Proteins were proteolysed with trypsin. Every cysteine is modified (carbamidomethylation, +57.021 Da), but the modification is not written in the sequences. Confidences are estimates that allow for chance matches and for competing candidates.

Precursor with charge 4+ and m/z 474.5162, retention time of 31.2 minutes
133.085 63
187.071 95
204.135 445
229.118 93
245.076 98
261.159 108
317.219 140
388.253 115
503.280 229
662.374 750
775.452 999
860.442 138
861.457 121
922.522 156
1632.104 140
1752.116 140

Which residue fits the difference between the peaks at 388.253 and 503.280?
The gap amounts to 115.027; the matching residue is aspartate (D) at residue mass 115.027.

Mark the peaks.
204.135: y2 +GK
317.219: y3 +L
388.253: y4 +A
503.280: y5 +D
860.442: y8 +DEI
662.374: b6
775.452: b7 +I
922.522: b8 +F
861.457: y16-NH3²⁺
187.071: int. DA
229.118: int. ID
245.076: int. DE
261.159: int. IF

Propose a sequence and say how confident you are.
RHAPSIIFIDEIDALGK [confident, 99%]